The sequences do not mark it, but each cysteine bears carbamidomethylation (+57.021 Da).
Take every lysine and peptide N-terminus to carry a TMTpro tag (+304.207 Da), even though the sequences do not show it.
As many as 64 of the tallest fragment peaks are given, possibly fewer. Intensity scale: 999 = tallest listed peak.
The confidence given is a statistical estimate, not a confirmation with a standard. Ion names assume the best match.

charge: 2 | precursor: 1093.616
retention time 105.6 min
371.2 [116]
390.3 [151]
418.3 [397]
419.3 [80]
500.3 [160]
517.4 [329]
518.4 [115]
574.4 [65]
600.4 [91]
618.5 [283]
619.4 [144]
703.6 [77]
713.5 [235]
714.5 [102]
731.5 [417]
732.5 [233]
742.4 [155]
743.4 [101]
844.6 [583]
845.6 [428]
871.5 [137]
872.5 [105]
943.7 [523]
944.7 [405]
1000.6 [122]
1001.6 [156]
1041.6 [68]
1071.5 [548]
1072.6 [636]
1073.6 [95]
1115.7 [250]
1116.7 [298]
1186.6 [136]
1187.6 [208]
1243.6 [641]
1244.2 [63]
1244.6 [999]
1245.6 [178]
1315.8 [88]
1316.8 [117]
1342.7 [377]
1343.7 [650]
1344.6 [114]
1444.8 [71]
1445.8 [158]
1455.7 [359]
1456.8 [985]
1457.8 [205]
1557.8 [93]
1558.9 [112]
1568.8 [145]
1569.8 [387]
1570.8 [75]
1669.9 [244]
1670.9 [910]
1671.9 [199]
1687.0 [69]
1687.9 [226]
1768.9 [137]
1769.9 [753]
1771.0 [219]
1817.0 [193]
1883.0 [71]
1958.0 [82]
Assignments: 371.2 y3 +PVR | 500.3 y4 +E | 742.4 y6 +IE | 871.5 y7 +E | 1071.5 y9 +AE | 1186.6 y10 +D | 1243.6 y11 +G | 1342.7 y12 +V | 1455.7 y13 +L | 1568.8 y14 +I | 1669.9 y15 +T | 1768.9 y16 +V | 418.3 b1 +L | 517.4 b2 +V | 618.5 b3 +T | 731.5 b4 +I | 844.6 b5 +L | 943.7 b6 +V | 1115.7 b8 +GD | 1315.8 b10 +AE | 1444.8 b11 +E | 1557.8 b12 +I | 1687.0 b13 +E | 600.4 b3-H2O | 713.5 b4-H2O | 390.3 a1 | 703.6 a4 | 1000.6 b7 or y8 | 419.3 b1 isotope | 518.4 b2 isotope | 619.4 b3 isotope | 714.5 b4-H2O isotope | 732.5 b4 isotope | 944.7 b6 isotope | 1558.9 b12 isotope
Peptide: LVTILVGDAEEIEEPVR (very strong)
Calculated monoisotopic mass: 2185.2167 Da
Share of listed intensity explained: 48%
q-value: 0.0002
From protein: Zinc protease (KY5_5974, A0A291QHB9)
Residues: 433-449
Taxon: Streptomyces formicae

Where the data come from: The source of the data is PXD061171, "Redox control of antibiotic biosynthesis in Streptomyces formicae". Biological source: Streptomyces formicae. Sample conditions: material: whole-cell biomass; medium: SFM agar; time: 5 days growth. Digest: trypsin. Which instrument and fragmentation? Orbitrap Eclipse and CID. Fragment m/z values are accurate only to about 0.5.